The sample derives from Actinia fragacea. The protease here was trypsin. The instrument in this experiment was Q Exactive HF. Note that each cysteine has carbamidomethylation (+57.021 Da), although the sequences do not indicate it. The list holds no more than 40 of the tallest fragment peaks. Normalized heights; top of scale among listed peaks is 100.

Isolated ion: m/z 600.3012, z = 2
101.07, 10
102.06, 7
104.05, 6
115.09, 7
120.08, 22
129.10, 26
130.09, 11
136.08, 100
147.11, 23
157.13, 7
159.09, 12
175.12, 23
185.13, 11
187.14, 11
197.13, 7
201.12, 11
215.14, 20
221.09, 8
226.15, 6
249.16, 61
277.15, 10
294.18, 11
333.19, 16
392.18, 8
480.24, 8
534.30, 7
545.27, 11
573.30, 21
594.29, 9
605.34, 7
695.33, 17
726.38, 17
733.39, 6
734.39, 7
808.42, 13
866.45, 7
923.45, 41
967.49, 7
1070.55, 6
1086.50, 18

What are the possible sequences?
IYDLTNGEFK
Certainty: 0.99

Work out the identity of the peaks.
102.06 imm(E); 120.08 imm(F); 129.10 y1-H2O; 130.09 y1-NH3; 136.08 imm(Y); 147.11 y1; 187.14 internal LT-CO; 197.13 internal LT-H2O; 215.14 internal LT; 249.16 a2; 277.15 b2; 294.18 y2; 392.18 b3; 480.24 y4; 594.29 y5; 695.33 y6; 808.42 y7; 923.45 y8; 1086.50 y9

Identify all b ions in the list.
b2 and b3.

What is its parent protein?
NACHT and WD repeat domain-containing protein 2-like (LOC116289499, A0A6P8HIB2, Actinia tenebrosa), residues 1715 to 1724.

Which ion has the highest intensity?
Ion imm(Y) is the peak at m/z 136.08: the immonium ion of tyrosine.